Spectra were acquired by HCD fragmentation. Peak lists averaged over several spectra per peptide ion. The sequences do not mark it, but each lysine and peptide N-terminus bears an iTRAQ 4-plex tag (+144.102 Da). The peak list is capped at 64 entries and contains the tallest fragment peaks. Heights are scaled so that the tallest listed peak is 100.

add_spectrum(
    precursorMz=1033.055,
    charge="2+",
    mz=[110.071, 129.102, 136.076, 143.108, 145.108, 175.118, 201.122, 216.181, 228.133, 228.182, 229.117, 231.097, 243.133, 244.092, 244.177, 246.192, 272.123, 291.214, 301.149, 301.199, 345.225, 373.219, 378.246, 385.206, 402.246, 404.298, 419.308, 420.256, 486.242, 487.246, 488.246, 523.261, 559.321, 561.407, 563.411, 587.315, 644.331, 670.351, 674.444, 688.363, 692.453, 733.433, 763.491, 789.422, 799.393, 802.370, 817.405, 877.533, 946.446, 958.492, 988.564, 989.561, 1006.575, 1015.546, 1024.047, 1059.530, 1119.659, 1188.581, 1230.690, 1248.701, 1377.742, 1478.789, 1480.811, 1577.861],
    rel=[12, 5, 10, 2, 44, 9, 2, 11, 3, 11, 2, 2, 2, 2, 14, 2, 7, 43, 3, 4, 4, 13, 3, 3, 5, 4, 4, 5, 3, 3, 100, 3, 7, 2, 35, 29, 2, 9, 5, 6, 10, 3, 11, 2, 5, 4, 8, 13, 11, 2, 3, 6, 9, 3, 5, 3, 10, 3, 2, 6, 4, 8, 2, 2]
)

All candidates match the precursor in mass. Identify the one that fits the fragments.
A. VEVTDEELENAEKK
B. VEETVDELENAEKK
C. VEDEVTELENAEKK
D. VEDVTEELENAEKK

D, which is VEDVTEELENAEKK.

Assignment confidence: 99%
Assignments: 145.108 = whole tag, 201.122 = int(VT), 216.181 = a1, 231.097 = int(TE), 243.133 = int(EL), 244.092 = int(EN), 244.177 = b1, 291.214 = y1, 345.225 = a2, 373.219 = b2, 402.246 = int(EK), 488.246 = b3, 559.321 = a4, 563.411 = y2, 587.315 = b4, 670.351 = b5-H2O, 674.444 = y3-H2O, 688.363 = b5, 692.453 = y3, 763.491 = y4, 799.393 = b6-H2O, 817.405 = b6, 877.533 = y5, 946.446 = b7, 988.564 = y6-H2O, 1006.575 = y6, 1024.047 = parent-H2O^2, 1059.530 = b8, 1119.659 = y7, 1188.581 = b9, 1230.690 = y8-H2O, 1248.701 = y8, 1377.742 = y9, 1478.789 = y10, 1577.861 = y11